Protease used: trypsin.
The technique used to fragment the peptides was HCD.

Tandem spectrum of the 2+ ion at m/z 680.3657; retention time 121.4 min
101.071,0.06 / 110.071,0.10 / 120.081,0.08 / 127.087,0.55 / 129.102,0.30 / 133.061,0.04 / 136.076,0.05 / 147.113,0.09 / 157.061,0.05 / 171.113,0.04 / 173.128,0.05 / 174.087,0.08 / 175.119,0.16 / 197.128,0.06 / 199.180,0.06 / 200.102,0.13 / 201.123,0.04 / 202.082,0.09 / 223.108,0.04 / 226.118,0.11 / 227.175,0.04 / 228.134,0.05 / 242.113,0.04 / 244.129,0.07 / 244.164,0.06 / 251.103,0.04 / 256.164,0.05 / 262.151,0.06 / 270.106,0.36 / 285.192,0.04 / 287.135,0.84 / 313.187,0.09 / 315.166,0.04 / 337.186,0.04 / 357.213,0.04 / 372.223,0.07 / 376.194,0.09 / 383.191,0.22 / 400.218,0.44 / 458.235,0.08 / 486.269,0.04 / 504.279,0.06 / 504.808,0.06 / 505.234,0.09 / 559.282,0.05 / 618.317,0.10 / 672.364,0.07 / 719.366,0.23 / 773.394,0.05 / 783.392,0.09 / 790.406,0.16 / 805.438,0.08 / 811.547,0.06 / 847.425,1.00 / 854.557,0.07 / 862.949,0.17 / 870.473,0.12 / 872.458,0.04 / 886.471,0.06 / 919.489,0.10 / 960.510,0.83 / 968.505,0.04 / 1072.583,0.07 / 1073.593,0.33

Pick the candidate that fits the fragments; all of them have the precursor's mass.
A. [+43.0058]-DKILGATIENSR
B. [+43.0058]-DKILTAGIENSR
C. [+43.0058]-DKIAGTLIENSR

(A)
Ion types: b and y; matched: 12 for A, 10 for B and 10 for C.

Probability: 99%
Matched peaks: 175.119 y1; 262.151 y2; 376.194 y3; 505.234 y4; 618.317 y5; 719.366 y6; 790.406 y7; 847.425 y8; 960.510 y9; 1073.593 y10; 287.135 b2; 400.218 b3; 270.106 b2-NH3; 383.191 b3-NH3; 372.223 a3; 171.113 int. LG; 174.087 int. NS-CO; 199.180 int. IL-CO; 202.082 int. NS; 227.175 int. IL